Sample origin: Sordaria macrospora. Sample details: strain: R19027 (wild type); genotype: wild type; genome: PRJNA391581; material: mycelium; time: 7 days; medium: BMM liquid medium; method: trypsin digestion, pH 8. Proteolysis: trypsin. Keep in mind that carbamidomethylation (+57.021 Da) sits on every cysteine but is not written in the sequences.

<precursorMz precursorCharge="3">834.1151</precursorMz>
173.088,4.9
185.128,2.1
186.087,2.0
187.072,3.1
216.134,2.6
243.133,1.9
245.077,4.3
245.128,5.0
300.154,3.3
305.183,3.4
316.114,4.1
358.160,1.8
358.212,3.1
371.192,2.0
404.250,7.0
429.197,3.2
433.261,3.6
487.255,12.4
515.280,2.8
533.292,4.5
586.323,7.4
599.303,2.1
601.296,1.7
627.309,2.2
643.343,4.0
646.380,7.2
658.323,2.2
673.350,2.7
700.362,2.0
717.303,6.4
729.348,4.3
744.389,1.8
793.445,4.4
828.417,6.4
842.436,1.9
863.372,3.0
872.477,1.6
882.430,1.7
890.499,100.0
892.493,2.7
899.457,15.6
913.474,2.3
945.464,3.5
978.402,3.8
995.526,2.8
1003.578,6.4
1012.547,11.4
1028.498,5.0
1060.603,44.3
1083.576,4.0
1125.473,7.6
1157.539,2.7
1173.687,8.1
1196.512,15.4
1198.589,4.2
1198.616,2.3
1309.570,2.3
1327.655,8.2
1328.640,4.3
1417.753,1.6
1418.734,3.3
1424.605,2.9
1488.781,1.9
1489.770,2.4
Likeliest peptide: AVSKEQGQALADELGIPFLEVSAK, probability 0.99
Molecular formula: C111H182N28O37; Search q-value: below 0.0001; Taxon: Sordaria macrospora; Precursor neutral mass: 2499.323 Da; Order taken from the database: A1-E5, S22-K24
Assigned peaks:
173.088,4.9 unknown
185.128,2.1 internal AL
186.087,2.0 internal QG
187.072,3.1 internal AD
216.134,2.6 internal SK
243.133,1.9 internal EL
245.077,4.3 internal DE
245.128,5.0 internal PF
300.154,3.3 internal LAD
305.183,3.4 y3
316.114,4.1 internal ADE
358.160,1.8 internal DEL
358.212,3.1 internal IPF
371.192,2.0 internal ALAD
404.250,7.0 y4
429.197,3.2 internal LADE
433.261,3.6 unknown
487.255,12.4 internal PFLE
515.280,2.8 b5
533.292,4.5 y5
586.323,7.4 internal PFLEV
599.303,2.1 unknown
601.296,1.7 unknown
627.309,2.2 unknown
643.343,4.0 b6
646.380,7.2 y6
658.323,2.2 unknown
673.350,2.7 internal PFLEVS
700.362,2.0 b7
717.303,6.4 unknown
729.348,4.3 unknown
744.389,1.8 unknown
793.445,4.4 y7
828.417,6.4 b8
842.436,1.9 unknown
863.372,3.0 unknown
872.477,1.6 y8-H2O
882.430,1.7 b9-NH3
890.499,100.0 y8
892.493,2.7 y17-NH3 2+
899.457,15.6 b9
913.474,2.3 unknown
945.464,3.5 unknown
978.402,3.8 unknown
995.526,2.8 b10-NH3
1003.578,6.4 y9
1012.547,11.4 b10
1028.498,5.0 unknown
1060.603,44.3 y10
1083.576,4.0 b11
1125.473,7.6 unknown
1157.539,2.7 unknown
1173.687,8.1 y11
1196.512,15.4 unknown
1198.589,4.2 unknown
1198.616,2.3 b12
1309.570,2.3 unknown
1327.655,8.2 b13
1328.640,4.3 unknown
1417.753,1.6 y13
1418.734,3.3 unknown
1424.605,2.9 unknown
1488.781,1.9 y14
1489.770,2.4 unknown